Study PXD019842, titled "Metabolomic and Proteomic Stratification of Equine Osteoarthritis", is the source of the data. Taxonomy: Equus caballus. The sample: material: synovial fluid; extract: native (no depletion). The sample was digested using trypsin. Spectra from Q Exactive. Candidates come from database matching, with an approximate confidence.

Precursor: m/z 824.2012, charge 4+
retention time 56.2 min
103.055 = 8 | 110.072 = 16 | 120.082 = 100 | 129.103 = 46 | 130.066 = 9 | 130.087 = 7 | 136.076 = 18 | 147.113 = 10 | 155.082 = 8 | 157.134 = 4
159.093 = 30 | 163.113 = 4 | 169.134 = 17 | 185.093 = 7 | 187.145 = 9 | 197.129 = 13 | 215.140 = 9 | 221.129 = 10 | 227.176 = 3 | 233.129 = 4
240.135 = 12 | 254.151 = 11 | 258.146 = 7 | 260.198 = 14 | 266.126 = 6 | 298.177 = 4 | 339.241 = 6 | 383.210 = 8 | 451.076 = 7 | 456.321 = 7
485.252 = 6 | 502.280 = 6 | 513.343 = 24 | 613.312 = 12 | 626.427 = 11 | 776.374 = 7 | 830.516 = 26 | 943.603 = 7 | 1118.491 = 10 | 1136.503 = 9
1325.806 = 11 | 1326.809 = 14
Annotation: 120.082 [Imm-F]; 129.103 [y1-H2O]; 159.093 [Imm-W]; 830.516 [y8]; 513.343 [y5]; 136.076 [Imm-Y]; 169.134 [int(PV-CO)]; 110.072 [Imm-H]; 260.198 [y2]; 1326.809 [y12 iso1]; 197.129 [int(PV)]; 613.312 [b5]; 240.135 [int(EK-H2O)]; 626.427 [y6]; 1325.806 [y12]; 254.151 [int(GPV)]; 147.113 [y1]; 1118.491 [b10-H2O]; 215.140 [int(TI)]; 1136.503 [b10]; 187.145 [int(TI-CO)]; 155.082 [int(GP)]; 383.210 [int(PVW)]; 130.087 [y1-NH3]; 456.321 [y4]; 943.603 [y9]; 258.146 [int(EK)]; 776.374 [b6]; 266.126 [int(HQ)]; 485.252 [b4]; 157.134 [a2]; 227.176 [int(IL)]
Top hit: ALYHQYTDGSFTTILEKPVWLGFLGPVIK
Posterior probability: 90%
Elemental formula: C159H237N35O41
Calculated mass: 3292.7536 Da
Precursor error: +6.7 ppm
Bonds covered: 12 of 28
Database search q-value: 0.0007
Taxon: Equus caballus
Observed mass: 3292.776 Da
Stretches of unproven order: A1-H4, T7-S10, F11-K17, P18-W20, G22-F23, P26-V27